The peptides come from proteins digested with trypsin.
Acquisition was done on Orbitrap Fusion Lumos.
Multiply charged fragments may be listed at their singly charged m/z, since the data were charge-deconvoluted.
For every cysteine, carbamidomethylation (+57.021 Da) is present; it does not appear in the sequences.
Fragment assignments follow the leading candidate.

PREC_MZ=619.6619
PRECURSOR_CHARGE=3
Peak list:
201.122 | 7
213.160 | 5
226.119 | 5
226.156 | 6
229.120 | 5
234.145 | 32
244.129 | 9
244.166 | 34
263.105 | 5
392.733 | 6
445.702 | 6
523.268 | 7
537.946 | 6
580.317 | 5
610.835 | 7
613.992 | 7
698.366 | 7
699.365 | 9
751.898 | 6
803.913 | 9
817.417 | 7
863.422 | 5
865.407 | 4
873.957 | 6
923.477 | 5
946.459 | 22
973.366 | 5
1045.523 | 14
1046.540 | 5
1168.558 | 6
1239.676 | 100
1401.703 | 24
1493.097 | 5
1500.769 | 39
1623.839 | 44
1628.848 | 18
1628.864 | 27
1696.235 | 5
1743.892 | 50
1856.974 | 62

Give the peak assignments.
234.145 y2 +SK, 817.417 y7, 946.459 y8 +E, 1045.523 y9 +V, 523.268 y9(2+), 1401.703 y12 +NEI, 1500.769 y13 +V, 1628.864 y14 +K, 1743.892 y15 +D, 229.120 b2 +ID, 699.365 b6, 1623.839 b14, 698.366 y6-H2O, 803.913 b14-NH3(2+), 201.122 a2, 613.992 precursor-NH3(3+), 1856.974 precursor, 213.160 int. IV, 244.129 int. DK

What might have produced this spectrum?
IDKVNEIVETNRPDSK [0.99]

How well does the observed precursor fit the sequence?
Expected m/z 619.6619; deviation 0.0 ppm.